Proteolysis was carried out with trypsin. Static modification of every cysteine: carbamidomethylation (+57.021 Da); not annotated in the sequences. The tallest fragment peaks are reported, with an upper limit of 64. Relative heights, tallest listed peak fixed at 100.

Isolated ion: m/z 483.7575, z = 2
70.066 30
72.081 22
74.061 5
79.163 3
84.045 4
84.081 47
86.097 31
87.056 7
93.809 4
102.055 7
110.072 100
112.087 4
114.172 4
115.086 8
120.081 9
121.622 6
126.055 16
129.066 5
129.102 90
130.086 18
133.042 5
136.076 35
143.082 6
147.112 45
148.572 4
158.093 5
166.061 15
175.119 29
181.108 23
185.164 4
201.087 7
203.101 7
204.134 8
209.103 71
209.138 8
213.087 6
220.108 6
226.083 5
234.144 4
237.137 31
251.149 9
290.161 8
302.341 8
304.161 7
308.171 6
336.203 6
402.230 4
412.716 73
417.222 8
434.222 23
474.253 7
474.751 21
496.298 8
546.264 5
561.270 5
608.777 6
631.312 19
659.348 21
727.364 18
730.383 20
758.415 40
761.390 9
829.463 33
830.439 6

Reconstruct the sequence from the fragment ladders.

Neutral mass 965.500 Da (precursor m/z 483.7575, 2+).

y series, read from the C-terminus, beginning at water plus a proton (19.018):
y1 175.119: +156.101 = R
y3 417.222: +242.103 = a gap consistent with N + Q
y4 546.264: +129.042 = E
y5 659.348: +113.084 = L/I
y6 758.415: +99.067 = V
y7 829.463: +71.048 = A
Delta mass, final y ion to intact peptide (MH+): 137.04 = H

b ions in order from the N-terminus, measured from a proton (1.007):
b2 209.103: +208.096 = a gap consistent with A + H
b3 308.171: +99.068 = V

That gives HAVLE[242.103]R; these steps do not settle the rest. I and L are not distinguished.

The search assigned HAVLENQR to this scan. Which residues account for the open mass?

- NQ: calculated 242.102, observed 242.103
Calculated mass 965.504 Da; observed 965.500 Da.

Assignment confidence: near certain
Fragment ions:
  175.12 y1
  417.22 y3
  546.26 y4
  659.35 y5
  758.42 y6
  829.46 y7
  209.10 b2
  308.17 b3
  158.09 y1-NH3
  290.16 b3-H2O
  181.11 a2
  474.75 p-H2O(2+)
  72.08 V immonium
  84.05 E-H2O immonium
  86.10 L/I immonium
  87.06 N immonium
  102.06 E immonium
  110.07 H immonium
  112.09 R-NH3 immonium